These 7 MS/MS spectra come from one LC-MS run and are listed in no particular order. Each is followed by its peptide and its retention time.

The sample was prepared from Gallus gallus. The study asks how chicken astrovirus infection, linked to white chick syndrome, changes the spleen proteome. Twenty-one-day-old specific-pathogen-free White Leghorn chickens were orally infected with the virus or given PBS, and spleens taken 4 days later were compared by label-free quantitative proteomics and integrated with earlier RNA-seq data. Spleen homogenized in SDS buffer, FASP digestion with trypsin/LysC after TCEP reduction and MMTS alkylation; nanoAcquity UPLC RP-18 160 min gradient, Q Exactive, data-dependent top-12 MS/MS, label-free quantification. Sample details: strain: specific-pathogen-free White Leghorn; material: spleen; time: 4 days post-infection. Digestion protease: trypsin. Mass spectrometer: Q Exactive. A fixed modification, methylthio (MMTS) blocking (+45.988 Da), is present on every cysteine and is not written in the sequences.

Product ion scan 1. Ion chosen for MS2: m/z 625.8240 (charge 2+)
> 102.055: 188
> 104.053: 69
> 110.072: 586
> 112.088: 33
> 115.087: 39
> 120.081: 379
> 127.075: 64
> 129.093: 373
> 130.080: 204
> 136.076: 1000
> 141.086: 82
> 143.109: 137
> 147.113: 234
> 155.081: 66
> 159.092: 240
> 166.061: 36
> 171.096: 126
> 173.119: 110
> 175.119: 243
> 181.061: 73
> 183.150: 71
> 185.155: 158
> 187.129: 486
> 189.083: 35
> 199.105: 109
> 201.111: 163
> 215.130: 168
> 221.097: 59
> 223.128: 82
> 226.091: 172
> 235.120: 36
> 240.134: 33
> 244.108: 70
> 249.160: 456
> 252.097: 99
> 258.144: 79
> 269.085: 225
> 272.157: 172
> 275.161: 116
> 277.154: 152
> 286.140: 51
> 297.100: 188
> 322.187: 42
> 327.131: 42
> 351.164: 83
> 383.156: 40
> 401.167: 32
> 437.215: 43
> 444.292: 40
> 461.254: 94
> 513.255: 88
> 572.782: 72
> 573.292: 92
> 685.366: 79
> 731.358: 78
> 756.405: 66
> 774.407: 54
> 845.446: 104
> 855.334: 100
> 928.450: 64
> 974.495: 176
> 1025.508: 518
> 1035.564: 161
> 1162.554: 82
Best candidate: YLEAAELWQK
Probability: 99%
Next best: -
Labelled peaks:
> 102.055: 188 [immonium E]
> 104.053: 69 [n/a]
> 110.072: 586 [n/a]
> 112.088: 33 [n/a]
> 115.087: 39 [n/a]
> 120.081: 379 [n/a]
> 127.075: 64 [n/a]
> 129.093: 373 [n/a]
> 130.080: 204 [n/a]
> 136.076: 1000 [immonium Y]
> 141.086: 82 [n/a]
> 143.109: 137 [n/a]
> 147.113: 234 [y1]
> 155.081: 66 [n/a]
> 159.092: 240 [immonium W]
> 166.061: 36 [n/a]
> 171.096: 126 [n/a]
> 173.119: 110 [n/a]
> 175.119: 243 [n/a]
> 181.061: 73 [n/a]
> 183.150: 71 [n/a]
> 185.155: 158 [n/a]
> 187.129: 486 [n/a]
> 189.083: 35 [n/a]
> 199.105: 109 [n/a]
> 201.111: 163 [n/a]
> 215.130: 168 [n/a]
> 221.097: 59 [n/a]
> 223.128: 82 [n/a]
> 226.091: 172 [n/a]
> 235.120: 36 [n/a]
> 240.134: 33 [n/a]
> 244.108: 70 [n/a]
> 249.160: 456 [a2]
> 252.097: 99 [n/a]
> 258.144: 79 [y2-NH3]
> 269.085: 225 [n/a]
> 272.157: 172 [n/a]
> 275.161: 116 [n/a]
> 277.154: 152 [b2]
> 286.140: 51 [n/a]
> 297.100: 188 [n/a]
> 322.187: 42 [n/a]
> 327.131: 42 [n/a]
> 351.164: 83 [n/a]
> 383.156: 40 [n/a]
> 401.167: 32 [int EAAE]
> 437.215: 43 [n/a]
> 444.292: 40 [n/a]
> 461.254: 94 [y3]
> 513.255: 88 [n/a]
> 572.782: 72 [n/a]
> 573.292: 92 [n/a]
> 685.366: 79 [y5-H2O]
> 731.358: 78 [n/a]
> 756.405: 66 [y6-H2O]
> 774.407: 54 [y6]
> 845.446: 104 [y7]
> 855.334: 100 [n/a]
> 928.450: 64 [n/a]
> 974.495: 176 [y8]
> 1025.508: 518 [n/a]
> 1035.564: 161 [n/a]
> 1162.554: 82 [n/a]
Retention time: 98.9 min

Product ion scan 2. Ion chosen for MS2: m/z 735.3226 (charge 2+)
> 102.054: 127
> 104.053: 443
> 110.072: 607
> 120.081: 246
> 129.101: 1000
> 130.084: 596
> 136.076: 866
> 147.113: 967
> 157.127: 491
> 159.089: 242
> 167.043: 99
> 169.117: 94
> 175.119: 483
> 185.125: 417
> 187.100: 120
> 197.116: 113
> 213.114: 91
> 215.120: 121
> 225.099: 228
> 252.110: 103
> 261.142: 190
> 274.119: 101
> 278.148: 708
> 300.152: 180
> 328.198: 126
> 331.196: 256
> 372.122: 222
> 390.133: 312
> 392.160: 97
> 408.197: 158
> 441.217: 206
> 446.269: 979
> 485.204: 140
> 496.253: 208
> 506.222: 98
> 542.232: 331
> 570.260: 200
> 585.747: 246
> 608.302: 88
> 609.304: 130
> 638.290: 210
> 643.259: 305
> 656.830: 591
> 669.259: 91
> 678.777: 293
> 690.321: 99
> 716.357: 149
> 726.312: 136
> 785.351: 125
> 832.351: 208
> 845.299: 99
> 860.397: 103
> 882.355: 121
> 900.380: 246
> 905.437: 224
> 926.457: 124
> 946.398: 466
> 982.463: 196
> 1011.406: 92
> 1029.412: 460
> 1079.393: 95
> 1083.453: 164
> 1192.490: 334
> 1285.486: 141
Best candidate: LADSHNFDEYMK
Probability: 99%
Next best: -
Labelled peaks:
> 102.054: 127 [immonium E]
> 104.053: 443 [immonium M]
> 110.072: 607 [immonium H]
> 120.081: 246 [immonium F]
> 129.101: 1000 [y1-H2O]
> 130.084: 596 [y1-NH3]
> 136.076: 866 [immonium Y]
> 147.113: 967 [y1]
> 157.127: 491 [n/a]
> 159.089: 242 [n/a]
> 167.043: 99 [n/a]
> 169.117: 94 [n/a]
> 175.119: 483 [n/a]
> 185.125: 417 [b2]
> 187.100: 120 [n/a]
> 197.116: 113 [n/a]
> 213.114: 91 [n/a]
> 215.120: 121 [n/a]
> 225.099: 228 [int SH]
> 252.110: 103 [int HN]
> 261.142: 190 [n/a]
> 274.119: 101 [n/a]
> 278.148: 708 [y2]
> 300.152: 180 [b3]
> 328.198: 126 [n/a]
> 331.196: 256 [n/a]
> 372.122: 222 [n/a]
> 390.133: 312 [n/a]
> 392.160: 97 [n/a]
> 408.197: 158 [n/a]
> 441.217: 206 [y3]
> 446.269: 979 [n/a]
> 485.204: 140 [n/a]
> 496.253: 208 [n/a]
> 506.222: 98 [n/a]
> 542.232: 331 [y8++]
> 570.260: 200 [y4]
> 585.747: 246 [y9++]
> 608.302: 88 [n/a]
> 609.304: 130 [n/a]
> 638.290: 210 [b6]
> 643.259: 305 [y10++]
> 656.830: 591 [n/a]
> 669.259: 91 [n/a]
> 678.777: 293 [y11++]
> 690.321: 99 [n/a]
> 716.357: 149 [n/a]
> 726.312: 136 [precursor-H2O++]
> 785.351: 125 [b7]
> 832.351: 208 [y6]
> 845.299: 99 [n/a]
> 860.397: 103 [n/a]
> 882.355: 121 [n/a]
> 900.380: 246 [b8]
> 905.437: 224 [n/a]
> 926.457: 124 [n/a]
> 946.398: 466 [y7]
> 982.463: 196 [n/a]
> 1011.406: 92 [b9-H2O]
> 1029.412: 460 [b9]
> 1079.393: 95 [n/a]
> 1083.453: 164 [y8]
> 1192.490: 334 [b10]
> 1285.486: 141 [n/a]
Retention time: 64.0 min

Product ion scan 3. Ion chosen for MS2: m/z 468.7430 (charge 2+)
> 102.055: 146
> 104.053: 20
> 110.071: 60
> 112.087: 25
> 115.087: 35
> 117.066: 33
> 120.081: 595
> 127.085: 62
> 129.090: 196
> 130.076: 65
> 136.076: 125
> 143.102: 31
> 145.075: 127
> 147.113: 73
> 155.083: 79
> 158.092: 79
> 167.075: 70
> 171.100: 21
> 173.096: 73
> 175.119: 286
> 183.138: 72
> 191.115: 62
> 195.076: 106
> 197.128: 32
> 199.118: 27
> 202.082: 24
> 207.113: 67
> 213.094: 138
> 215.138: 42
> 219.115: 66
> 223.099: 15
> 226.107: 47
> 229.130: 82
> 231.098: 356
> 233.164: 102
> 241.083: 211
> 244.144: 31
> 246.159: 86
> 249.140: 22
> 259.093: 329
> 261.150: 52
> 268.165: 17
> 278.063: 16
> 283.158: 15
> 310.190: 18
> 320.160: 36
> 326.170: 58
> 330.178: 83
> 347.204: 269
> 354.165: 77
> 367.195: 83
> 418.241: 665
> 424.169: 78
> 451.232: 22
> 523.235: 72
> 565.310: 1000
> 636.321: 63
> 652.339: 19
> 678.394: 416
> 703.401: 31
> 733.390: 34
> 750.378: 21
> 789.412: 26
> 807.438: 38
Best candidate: EEIFATAR
Probability: 99%
Next best: -
Labelled peaks:
> 102.055: 146 [a1]
> 104.053: 20 [n/a]
> 110.071: 60 [n/a]
> 112.087: 25 [immonium R-NH3]
> 115.087: 35 [n/a]
> 117.066: 33 [n/a]
> 120.081: 595 [immonium F]
> 127.085: 62 [n/a]
> 129.090: 196 [n/a]
> 130.076: 65 [n/a]
> 136.076: 125 [n/a]
> 143.102: 31 [n/a]
> 145.075: 127 [n/a]
> 147.113: 73 [n/a]
> 155.083: 79 [n/a]
> 158.092: 79 [y1-NH3]
> 167.075: 70 [n/a]
> 171.100: 21 [n/a]
> 173.096: 73 [n/a]
> 175.119: 286 [y1]
> 183.138: 72 [n/a]
> 191.115: 62 [n/a]
> 195.076: 106 [n/a]
> 197.128: 32 [n/a]
> 199.118: 27 [n/a]
> 202.082: 24 [n/a]
> 207.113: 67 [n/a]
> 213.094: 138 [n/a]
> 215.138: 42 [n/a]
> 219.115: 66 [int FA]
> 223.099: 15 [n/a]
> 226.107: 47 [n/a]
> 229.130: 82 [y2-NH3]
> 231.098: 356 [a2]
> 233.164: 102 [n/a]
> 241.083: 211 [b2-H2O]
> 244.144: 31 [n/a]
> 246.159: 86 [y2]
> 249.140: 22 [n/a]
> 259.093: 329 [b2]
> 261.150: 52 [n/a]
> 268.165: 17 [n/a]
> 278.063: 16 [n/a]
> 283.158: 15 [y5++]
> 310.190: 18 [n/a]
> 320.160: 36 [int FAT]
> 326.170: 58 [n/a]
> 330.178: 83 [y3-NH3]
> 347.204: 269 [y3]
> 354.165: 77 [b3-H2O]
> 367.195: 83 [n/a]
> 418.241: 665 [y4]
> 424.169: 78 [n/a]
> 451.232: 22 [n/a]
> 523.235: 72 [n/a]
> 565.310: 1000 [y5]
> 636.321: 63 [n/a]
> 652.339: 19 [n/a]
> 678.394: 416 [y6]
> 703.401: 31 [n/a]
> 733.390: 34 [n/a]
> 750.378: 21 [n/a]
> 789.412: 26 [n/a]
> 807.438: 38 [y7]
Retention time: 50.5 min

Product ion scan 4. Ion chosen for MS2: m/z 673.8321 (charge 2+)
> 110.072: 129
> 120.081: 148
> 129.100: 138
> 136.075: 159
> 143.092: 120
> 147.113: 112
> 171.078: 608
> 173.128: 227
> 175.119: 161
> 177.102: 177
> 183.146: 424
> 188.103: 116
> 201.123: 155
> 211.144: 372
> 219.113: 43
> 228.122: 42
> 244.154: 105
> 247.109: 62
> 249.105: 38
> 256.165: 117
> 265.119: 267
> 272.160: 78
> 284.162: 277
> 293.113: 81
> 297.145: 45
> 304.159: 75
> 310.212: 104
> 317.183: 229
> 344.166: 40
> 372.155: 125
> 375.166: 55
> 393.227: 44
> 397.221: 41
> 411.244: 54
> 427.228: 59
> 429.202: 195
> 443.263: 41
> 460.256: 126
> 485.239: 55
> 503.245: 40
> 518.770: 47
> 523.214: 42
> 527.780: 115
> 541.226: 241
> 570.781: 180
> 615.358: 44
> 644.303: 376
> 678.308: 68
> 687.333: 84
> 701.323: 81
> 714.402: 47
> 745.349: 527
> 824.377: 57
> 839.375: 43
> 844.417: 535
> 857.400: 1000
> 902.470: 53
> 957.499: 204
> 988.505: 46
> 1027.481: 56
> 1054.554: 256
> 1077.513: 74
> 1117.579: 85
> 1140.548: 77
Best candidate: EYPLVTPNEER
Probability: 99%
Next best: -
Labelled peaks:
> 110.072: 129 [n/a]
> 120.081: 148 [n/a]
> 129.100: 138 [n/a]
> 136.075: 159 [immonium Y]
> 143.092: 120 [n/a]
> 147.113: 112 [n/a]
> 171.078: 608 [n/a]
> 173.128: 227 [n/a]
> 175.119: 161 [y1]
> 177.102: 177 [n/a]
> 183.146: 424 [n/a]
> 188.103: 116 [n/a]
> 201.123: 155 [n/a]
> 211.144: 372 [n/a]
> 219.113: 43 [n/a]
> 228.122: 42 [n/a]
> 244.154: 105 [n/a]
> 247.109: 62 [n/a]
> 249.105: 38 [n/a]
> 256.165: 117 [n/a]
> 265.119: 267 [a2]
> 272.160: 78 [n/a]
> 284.162: 277 [n/a]
> 293.113: 81 [b2]
> 297.145: 45 [n/a]
> 304.159: 75 [y2]
> 310.212: 104 [int PLV]
> 317.183: 229 [n/a]
> 344.166: 40 [n/a]
> 372.155: 125 [b3-H2O]
> 375.166: 55 [n/a]
> 393.227: 44 [n/a]
> 397.221: 41 [n/a]
> 411.244: 54 [n/a]
> 427.228: 59 [n/a]
> 429.202: 195 [n/a]
> 443.263: 41 [n/a]
> 460.256: 126 [n/a]
> 485.239: 55 [b4-H2O]
> 503.245: 40 [b4]
> 518.770: 47 [y9-H2O++]
> 523.214: 42 [n/a]
> 527.780: 115 [y9++]
> 541.226: 241 [n/a]
> 570.781: 180 [n/a]
> 615.358: 44 [n/a]
> 644.303: 376 [y5]
> 678.308: 68 [n/a]
> 687.333: 84 [n/a]
> 701.323: 81 [n/a]
> 714.402: 47 [n/a]
> 745.349: 527 [y6]
> 824.377: 57 [n/a]
> 839.375: 43 [n/a]
> 844.417: 535 [y7]
> 857.400: 1000 [n/a]
> 902.470: 53 [n/a]
> 957.499: 204 [y8]
> 988.505: 46 [n/a]
> 1027.481: 56 [n/a]
> 1054.554: 256 [y9]
> 1077.513: 74 [n/a]
> 1117.579: 85 [n/a]
> 1140.548: 77 [n/a]
Retention time: 62.1 min

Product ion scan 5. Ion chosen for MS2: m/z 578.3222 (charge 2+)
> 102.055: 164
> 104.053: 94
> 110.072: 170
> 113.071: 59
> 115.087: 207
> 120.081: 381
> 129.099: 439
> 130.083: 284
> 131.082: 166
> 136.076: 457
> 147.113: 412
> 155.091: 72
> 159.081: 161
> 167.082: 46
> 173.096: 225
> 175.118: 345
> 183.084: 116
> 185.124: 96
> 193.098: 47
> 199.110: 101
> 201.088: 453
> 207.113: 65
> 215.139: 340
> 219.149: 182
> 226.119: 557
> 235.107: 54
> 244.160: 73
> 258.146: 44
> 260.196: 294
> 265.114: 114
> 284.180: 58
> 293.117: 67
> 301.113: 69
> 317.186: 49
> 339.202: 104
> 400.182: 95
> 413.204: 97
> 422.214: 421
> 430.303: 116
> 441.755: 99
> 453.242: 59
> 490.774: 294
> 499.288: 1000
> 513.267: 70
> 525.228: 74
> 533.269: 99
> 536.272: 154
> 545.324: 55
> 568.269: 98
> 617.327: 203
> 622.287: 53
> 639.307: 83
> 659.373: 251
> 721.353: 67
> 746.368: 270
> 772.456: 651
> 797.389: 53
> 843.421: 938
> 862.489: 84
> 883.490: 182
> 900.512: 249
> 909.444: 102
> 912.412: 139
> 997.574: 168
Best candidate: ASPQLNDAVLK
Probability: 99%
Next best: -
Labelled peaks:
> 102.055: 164 [n/a]
> 104.053: 94 [n/a]
> 110.072: 170 [n/a]
> 113.071: 59 [n/a]
> 115.087: 207 [n/a]
> 120.081: 381 [n/a]
> 129.099: 439 [n/a]
> 130.083: 284 [n/a]
> 131.082: 166 [a2]
> 136.076: 457 [n/a]
> 147.113: 412 [y1]
> 155.091: 72 [n/a]
> 159.081: 161 [n/a]
> 167.082: 46 [n/a]
> 173.096: 225 [n/a]
> 175.118: 345 [n/a]
> 183.084: 116 [n/a]
> 185.124: 96 [n/a]
> 193.098: 47 [n/a]
> 199.110: 101 [n/a]
> 201.088: 453 [n/a]
> 207.113: 65 [n/a]
> 215.139: 340 [n/a]
> 219.149: 182 [n/a]
> 226.119: 557 [n/a]
> 235.107: 54 [n/a]
> 244.160: 73 [n/a]
> 258.146: 44 [n/a]
> 260.196: 294 [y2]
> 265.114: 114 [n/a]
> 284.180: 58 [n/a]
> 293.117: 67 [n/a]
> 301.113: 69 [int NDA]
> 317.186: 49 [n/a]
> 339.202: 104 [int PQL]
> 400.182: 95 [int NDAV]
> 413.204: 97 [n/a]
> 422.214: 421 [n/a]
> 430.303: 116 [y4]
> 441.755: 99 [y8-H2O++]
> 453.242: 59 [int PQLN]
> 490.774: 294 [y9-NH3++]
> 499.288: 1000 [y9++]
> 513.267: 70 [n/a]
> 525.228: 74 [n/a]
> 533.269: 99 [n/a]
> 536.272: 154 [n/a]
> 545.324: 55 [y5]
> 568.269: 98 [int PQLND]
> 617.327: 203 [n/a]
> 622.287: 53 [n/a]
> 639.307: 83 [int PQLNDA]
> 659.373: 251 [y6]
> 721.353: 67 [n/a]
> 746.368: 270 [n/a]
> 772.456: 651 [y7]
> 797.389: 53 [b8]
> 843.421: 938 [n/a]
> 862.489: 84 [n/a]
> 883.490: 182 [y8-NH3]
> 900.512: 249 [y8]
> 909.444: 102 [n/a]
> 912.412: 139 [n/a]
> 997.574: 168 [y9]
Retention time: 60.4 min

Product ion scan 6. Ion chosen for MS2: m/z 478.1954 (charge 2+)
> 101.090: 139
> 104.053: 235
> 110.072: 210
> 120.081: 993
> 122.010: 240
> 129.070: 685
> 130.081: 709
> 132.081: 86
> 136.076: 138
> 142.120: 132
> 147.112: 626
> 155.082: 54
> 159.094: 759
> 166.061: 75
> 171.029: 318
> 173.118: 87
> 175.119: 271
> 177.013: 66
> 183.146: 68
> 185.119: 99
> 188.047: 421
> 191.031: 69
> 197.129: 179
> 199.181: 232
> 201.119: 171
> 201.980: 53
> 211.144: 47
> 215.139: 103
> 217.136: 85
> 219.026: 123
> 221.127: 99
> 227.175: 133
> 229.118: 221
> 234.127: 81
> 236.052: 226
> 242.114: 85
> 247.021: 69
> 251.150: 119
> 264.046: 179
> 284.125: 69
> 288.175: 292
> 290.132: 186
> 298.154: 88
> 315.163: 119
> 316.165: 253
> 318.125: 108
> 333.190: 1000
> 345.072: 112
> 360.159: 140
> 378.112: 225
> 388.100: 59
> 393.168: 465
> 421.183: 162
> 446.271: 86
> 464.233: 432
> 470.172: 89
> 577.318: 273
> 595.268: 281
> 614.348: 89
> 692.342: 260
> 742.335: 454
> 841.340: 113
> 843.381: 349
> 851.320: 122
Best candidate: NCDLMWK
Probability: 99%
Next best: -
Labelled peaks:
> 101.090: 139 [n/a]
> 104.053: 235 [immonium M]
> 110.072: 210 [n/a]
> 120.081: 993 [n/a]
> 122.010: 240 [n/a]
> 129.070: 685 [n/a]
> 130.081: 709 [n/a]
> 132.081: 86 [n/a]
> 136.076: 138 [n/a]
> 142.120: 132 [n/a]
> 147.112: 626 [y1]
> 155.082: 54 [n/a]
> 159.094: 759 [immonium W]
> 166.061: 75 [n/a]
> 171.029: 318 [n/a]
> 173.118: 87 [n/a]
> 175.119: 271 [n/a]
> 177.013: 66 [n/a]
> 183.146: 68 [n/a]
> 185.119: 99 [n/a]
> 188.047: 421 [n/a]
> 191.031: 69 [n/a]
> 197.129: 179 [n/a]
> 199.181: 232 [n/a]
> 201.119: 171 [n/a]
> 201.980: 53 [n/a]
> 211.144: 47 [n/a]
> 215.139: 103 [n/a]
> 217.136: 85 [n/a]
> 219.026: 123 [n/a]
> 221.127: 99 [n/a]
> 227.175: 133 [n/a]
> 229.118: 221 [n/a]
> 234.127: 81 [n/a]
> 236.052: 226 [a2]
> 242.114: 85 [n/a]
> 247.021: 69 [b2-NH3]
> 251.150: 119 [n/a]
> 264.046: 179 [b2]
> 284.125: 69 [n/a]
> 288.175: 292 [n/a]
> 290.132: 186 [n/a]
> 298.154: 88 [n/a]
> 315.163: 119 [n/a]
> 316.165: 253 [y2-NH3]
> 318.125: 108 [n/a]
> 333.190: 1000 [y2]
> 345.072: 112 [n/a]
> 360.159: 140 [int DLM]
> 378.112: 225 [int CDL]
> 388.100: 59 [n/a]
> 393.168: 465 [n/a]
> 421.183: 162 [n/a]
> 446.271: 86 [n/a]
> 464.233: 432 [y3]
> 470.172: 89 [n/a]
> 577.318: 273 [y4]
> 595.268: 281 [n/a]
> 614.348: 89 [n/a]
> 692.342: 260 [y5]
> 742.335: 454 [n/a]
> 841.340: 113 [y6]
> 843.381: 349 [n/a]
> 851.320: 122 [n/a]
Retention time: 99.9 min

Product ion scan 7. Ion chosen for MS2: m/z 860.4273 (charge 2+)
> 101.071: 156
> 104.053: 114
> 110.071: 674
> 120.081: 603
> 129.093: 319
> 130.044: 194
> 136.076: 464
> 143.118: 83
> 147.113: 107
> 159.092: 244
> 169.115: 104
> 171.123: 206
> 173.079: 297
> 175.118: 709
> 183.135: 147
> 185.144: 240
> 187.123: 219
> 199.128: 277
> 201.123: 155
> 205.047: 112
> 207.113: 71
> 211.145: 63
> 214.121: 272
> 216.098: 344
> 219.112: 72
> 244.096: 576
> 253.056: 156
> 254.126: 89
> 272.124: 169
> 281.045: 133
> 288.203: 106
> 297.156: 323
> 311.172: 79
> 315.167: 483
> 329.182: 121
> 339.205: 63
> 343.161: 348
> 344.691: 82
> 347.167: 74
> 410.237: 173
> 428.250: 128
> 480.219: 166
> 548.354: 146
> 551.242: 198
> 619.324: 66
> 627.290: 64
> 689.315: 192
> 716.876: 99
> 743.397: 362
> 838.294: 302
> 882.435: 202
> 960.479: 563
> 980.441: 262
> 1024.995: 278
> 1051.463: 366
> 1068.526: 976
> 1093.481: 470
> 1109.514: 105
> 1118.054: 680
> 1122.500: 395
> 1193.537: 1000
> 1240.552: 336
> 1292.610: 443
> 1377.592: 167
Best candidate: VNTLVAAANSLDNLCR
Probability: 99%
Next best: -
Labelled peaks:
> 101.071: 156 [n/a]
> 104.053: 114 [n/a]
> 110.071: 674 [n/a]
> 120.081: 603 [n/a]
> 129.093: 319 [n/a]
> 130.044: 194 [n/a]
> 136.076: 464 [n/a]
> 143.118: 83 [n/a]
> 147.113: 107 [n/a]
> 159.092: 244 [n/a]
> 169.115: 104 [n/a]
> 171.123: 206 [n/a]
> 173.079: 297 [n/a]
> 175.118: 709 [y1]
> 183.135: 147 [n/a]
> 185.144: 240 [n/a]
> 187.123: 219 [n/a]
> 199.128: 277 [n/a]
> 201.123: 155 [n/a]
> 205.047: 112 [n/a]
> 207.113: 71 [n/a]
> 211.145: 63 [n/a]
> 214.121: 272 [b2]
> 216.098: 344 [n/a]
> 219.112: 72 [n/a]
> 244.096: 576 [n/a]
> 253.056: 156 [n/a]
> 254.126: 89 [n/a]
> 272.124: 169 [n/a]
> 281.045: 133 [n/a]
> 288.203: 106 [n/a]
> 297.156: 323 [b3-H2O]
> 311.172: 79 [int NTL-H2O]
> 315.167: 483 [b3]
> 329.182: 121 [int NTL]
> 339.205: 63 [n/a]
> 343.161: 348 [int LDN]
> 344.691: 82 [n/a]
> 347.167: 74 [n/a]
> 410.237: 173 [b4-H2O]
> 428.250: 128 [b4]
> 480.219: 166 [n/a]
> 548.354: 146 [n/a]
> 551.242: 198 [y4]
> 619.324: 66 [n/a]
> 627.290: 64 [n/a]
> 689.315: 192 [n/a]
> 716.876: 99 [n/a]
> 743.397: 362 [n/a]
> 838.294: 302 [n/a]
> 882.435: 202 [n/a]
> 960.479: 563 [n/a]
> 980.441: 262 [n/a]
> 1024.995: 278 [n/a]
> 1051.463: 366 [y9]
> 1068.526: 976 [n/a]
> 1093.481: 470 [n/a]
> 1109.514: 105 [n/a]
> 1118.054: 680 [n/a]
> 1122.500: 395 [y10]
> 1193.537: 1000 [y11]
> 1240.552: 336 [n/a]
> 1292.610: 443 [y12]
> 1377.592: 167 [n/a]
Retention time: 155.2 min